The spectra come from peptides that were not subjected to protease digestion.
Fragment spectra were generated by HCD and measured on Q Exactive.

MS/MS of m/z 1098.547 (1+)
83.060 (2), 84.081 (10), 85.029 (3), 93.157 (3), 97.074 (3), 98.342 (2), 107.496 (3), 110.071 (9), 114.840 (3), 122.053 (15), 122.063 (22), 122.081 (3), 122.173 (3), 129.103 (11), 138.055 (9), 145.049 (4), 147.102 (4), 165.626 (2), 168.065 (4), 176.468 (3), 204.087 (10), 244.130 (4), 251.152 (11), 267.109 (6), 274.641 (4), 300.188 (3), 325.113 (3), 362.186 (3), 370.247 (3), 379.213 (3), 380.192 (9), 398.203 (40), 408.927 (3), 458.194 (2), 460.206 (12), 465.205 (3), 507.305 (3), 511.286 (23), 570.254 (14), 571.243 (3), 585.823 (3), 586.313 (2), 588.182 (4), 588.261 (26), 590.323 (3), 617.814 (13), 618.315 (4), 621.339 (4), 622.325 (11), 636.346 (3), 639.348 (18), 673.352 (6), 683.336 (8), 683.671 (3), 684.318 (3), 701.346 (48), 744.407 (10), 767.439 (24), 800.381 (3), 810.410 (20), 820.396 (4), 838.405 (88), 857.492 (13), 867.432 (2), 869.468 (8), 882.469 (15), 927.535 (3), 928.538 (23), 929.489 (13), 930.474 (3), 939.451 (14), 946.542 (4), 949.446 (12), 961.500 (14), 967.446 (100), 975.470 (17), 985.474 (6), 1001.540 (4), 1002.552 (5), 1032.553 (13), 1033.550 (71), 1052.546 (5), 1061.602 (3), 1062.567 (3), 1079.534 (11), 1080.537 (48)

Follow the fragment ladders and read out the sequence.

Precursor record: m/z 1098.547 | charge 1+ | neutral mass 1097.540 Da.

With water plus a proton (19.018) as the starting point, the y ladder from the C-terminus reads:
y? 398.203: +379.185 = a gap that this step does not resolve
y? 511.286: +113.083 = L/I
y? 639.348: +128.062 = Q
y? 767.439: +128.091 = K
y? 882.469: +115.030 = D
Final y -> MH+: 216.08 = a gap that fits C + L/I, or D + T, or E + S (order open)

Here is the b series, read from the N-terminus and starting from a proton (1.007):
b? 460.206: +459.199 = a gap that this step does not resolve
b? 588.261: +128.055 = Q
b? 701.346: +113.085 = L/I
b? 838.405: +137.059 = H
b? 967.446: +129.041 = E
How far from the last b ion to MH+ minus water? 113.09 = L/I

What the steps support is <216.08>DKQLHEL; they leave the rest open. Leu and Ile weigh the same, so both are written L.

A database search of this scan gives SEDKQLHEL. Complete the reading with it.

The gap of 216.08 is SE, calculated 216.075.
Peptide mass: 1097.535 Da (calculated).

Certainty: near certain, 99%
Annotation: imm. K-NH3 = 84.081, imm. H = 110.071, internal-DK = 244.130, internal-LH = 251.152, internal-HE = 267.109, internal-KQL = 370.247, y3-H2O = 380.192, y3 = 398.203, b4 = 460.206, internal-KQLH = 507.305, y4 = 511.286, b5-H2O = 570.254, b5 = 588.261, y5-H2O = 621.339, y5-NH3 = 622.325, y5 = 639.348, a6 = 673.352, b6-H2O = 683.336, b6-NH3 = 684.318, b6 = 701.346, y6 = 767.439, a7 = 810.410, b7-H2O = 820.396, b7 = 838.405, y7 = 882.469, a8 = 939.451, b8-H2O = 949.446, b8 = 967.446, precursor-H2O = 1080.537